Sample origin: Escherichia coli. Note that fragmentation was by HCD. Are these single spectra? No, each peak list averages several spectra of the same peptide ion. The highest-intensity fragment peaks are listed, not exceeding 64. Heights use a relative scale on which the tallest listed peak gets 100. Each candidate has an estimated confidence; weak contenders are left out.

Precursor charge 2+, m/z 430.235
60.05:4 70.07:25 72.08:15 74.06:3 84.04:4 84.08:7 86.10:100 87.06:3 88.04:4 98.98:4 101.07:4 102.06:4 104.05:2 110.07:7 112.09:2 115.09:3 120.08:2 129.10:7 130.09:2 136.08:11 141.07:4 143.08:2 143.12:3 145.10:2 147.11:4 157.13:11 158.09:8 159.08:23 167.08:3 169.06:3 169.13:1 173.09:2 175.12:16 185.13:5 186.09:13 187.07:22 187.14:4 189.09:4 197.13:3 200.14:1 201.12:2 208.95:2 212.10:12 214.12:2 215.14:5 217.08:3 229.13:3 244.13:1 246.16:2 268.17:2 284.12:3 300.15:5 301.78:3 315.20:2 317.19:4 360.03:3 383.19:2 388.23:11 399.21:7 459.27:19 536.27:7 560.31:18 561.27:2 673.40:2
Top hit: DALTAAAAR, confident
Molecular formula: C35H62N12O13
Theoretical neutral mass: 858.4559 Da
Bonds covered: 7 of 8
Protein match: Phosphogluconate dehydratase (edd, P0ADF6)
Order not shown by the fragments: D1-A2
Interpreted peaks: 175.12 y1; 246.16 y2; 317.19 y3; 388.23 y4; 459.27 y5; 560.31 y6; 673.40 y7; 187.07 b2; 300.15 b3; 158.09 y1-NH3; 229.13 y2-NH3; 169.06 b2-H2O; 383.19 b4-H2O; 88.04 a1; 159.08 a2; 115.09 int(AA-CO); 143.08 int(AA); 145.10 int(TA-CO); 157.13 int(AL-CO); 173.09 int(TA); 185.13 int(AL); 187.14 int(LT-CO); 197.13 int(LT-H2O); 214.12 int(AAA); 215.14 int(LT); 244.13 int(TAA); 74.06 immonium T; 86.10 immonium L/I; 112.09 immonium R-NH3